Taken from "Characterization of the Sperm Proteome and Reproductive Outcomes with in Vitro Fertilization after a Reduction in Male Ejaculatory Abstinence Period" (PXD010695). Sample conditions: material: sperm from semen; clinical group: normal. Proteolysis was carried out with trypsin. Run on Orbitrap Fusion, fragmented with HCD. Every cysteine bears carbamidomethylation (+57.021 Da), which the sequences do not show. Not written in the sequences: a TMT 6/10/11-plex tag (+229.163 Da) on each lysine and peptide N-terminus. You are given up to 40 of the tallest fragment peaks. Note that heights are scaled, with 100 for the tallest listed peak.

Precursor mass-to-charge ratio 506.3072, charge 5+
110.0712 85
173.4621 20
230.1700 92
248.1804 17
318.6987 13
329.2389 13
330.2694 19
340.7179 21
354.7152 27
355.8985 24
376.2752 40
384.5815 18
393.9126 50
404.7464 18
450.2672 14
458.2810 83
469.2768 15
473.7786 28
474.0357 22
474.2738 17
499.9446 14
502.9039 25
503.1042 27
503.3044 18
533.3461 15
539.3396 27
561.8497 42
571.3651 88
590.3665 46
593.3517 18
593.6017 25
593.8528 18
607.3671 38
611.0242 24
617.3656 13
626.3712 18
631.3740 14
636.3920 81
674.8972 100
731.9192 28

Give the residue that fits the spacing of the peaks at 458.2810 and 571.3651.
With a residue mass of 113.0841, leucine or isoleucine (L/I) matches the gap of 113.0841.

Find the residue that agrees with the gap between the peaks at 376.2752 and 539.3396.
Taking the difference yields 163.0644, in agreement with tyrosine (Y), residue mass 163.0633.

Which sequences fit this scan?
VELHKNPEKEPYK, 99%

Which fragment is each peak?
110.0712 imm H; 230.1700 whole tag; 318.6987 y3(2+); 329.2389 b1; 354.7152 b4(2+); 355.8985 b5(3+); 376.2752 y1; 393.9126 b6(3+); 450.2672 y7(3+); 458.2810 b2; 469.2768 b8(3+); 502.9039 parent-NH3(5+); 503.1042 parent-NH3(5+) M+1; 503.3044 parent-NH3(5+) M+2; 533.3461 b5(2+); 539.3396 y2; 561.8497 y5(2+); 571.3651 b3; 590.3665 b6(2+); 607.3671 y9(3+); 617.3656 y6-H2O(2+); 626.3712 y6(2+); 631.3740 b10(3+); 636.3920 y3; 674.8972 y7(2+); 731.9192 y8(2+)

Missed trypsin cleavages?
2, located after K5 and K9.

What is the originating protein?
KIF-binding protein (KIFBP, Q96EK5), residues 22 to 34.

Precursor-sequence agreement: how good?
The computed m/z is 506.3069; the error is therefore +0.6 ppm.